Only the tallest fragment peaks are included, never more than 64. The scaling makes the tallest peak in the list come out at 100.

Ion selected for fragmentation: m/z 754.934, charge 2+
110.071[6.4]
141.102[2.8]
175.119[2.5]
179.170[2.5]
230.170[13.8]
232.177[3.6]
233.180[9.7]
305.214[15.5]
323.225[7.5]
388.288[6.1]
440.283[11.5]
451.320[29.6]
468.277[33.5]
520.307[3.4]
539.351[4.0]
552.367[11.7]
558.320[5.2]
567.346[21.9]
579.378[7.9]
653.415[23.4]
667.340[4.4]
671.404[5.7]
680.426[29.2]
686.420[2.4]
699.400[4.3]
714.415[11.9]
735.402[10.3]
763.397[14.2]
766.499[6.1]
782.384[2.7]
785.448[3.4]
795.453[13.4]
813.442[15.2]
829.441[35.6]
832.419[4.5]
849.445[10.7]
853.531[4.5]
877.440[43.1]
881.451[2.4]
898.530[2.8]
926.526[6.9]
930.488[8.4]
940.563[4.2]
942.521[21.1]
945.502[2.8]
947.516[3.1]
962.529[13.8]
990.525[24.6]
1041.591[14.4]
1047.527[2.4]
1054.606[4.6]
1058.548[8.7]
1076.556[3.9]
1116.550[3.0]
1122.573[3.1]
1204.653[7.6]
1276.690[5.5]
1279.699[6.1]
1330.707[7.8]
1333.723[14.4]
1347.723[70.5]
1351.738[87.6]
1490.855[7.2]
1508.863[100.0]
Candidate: [TMTpro]-YVFDTQK[TMTpro], 0.99
Mods: a TMTpro tag on the N-terminus and a TMTpro tag on K7
Formula: C58[13C]14H111N11[15N]4O19
Monoisotopic mass: 1507.8532 Da
Matched intensity: 42%
Bonds covered: 6 of 6
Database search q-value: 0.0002
Protein: Selenocysteine-specific elongation factor (Eefsec, A0A8I6AN39)
Location: 571-577
Protein's organism: Rattus norvegicus
Measured neutral mass: 1507.853 Da
Order not shown by the fragments: none
Ion assignments: 451.32: y1+ +K[TMTpro], 579.38: y2+ +Q, 680.43: y3+ +T, 795.45: y4+ +D, 942.52: y5+ +F, 1041.59: y6+ +V, 468.28: b1+ +[TMTpro]-Y, 567.35: b2+ +V, 714.42: b3+ +F, 829.44: b4+ +D, 930.49: b5+ +T, 1058.55: b6+ +Q, 440.28: a1+, 539.35: a2+, 686.42: a3+, 1508.86: precursor+, 305.21: intact tag

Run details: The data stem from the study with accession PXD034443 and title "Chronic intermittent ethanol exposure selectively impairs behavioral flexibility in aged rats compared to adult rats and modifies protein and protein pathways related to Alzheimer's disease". Species sampled: Rattus norvegicus. The sample: material: hippocampus; time: aged (70 weeks old at start); tmt mix: ethanol gavage and water gavage rats; fraction: 10. The protease here was trypsin. Instrument = Q Exactive HF.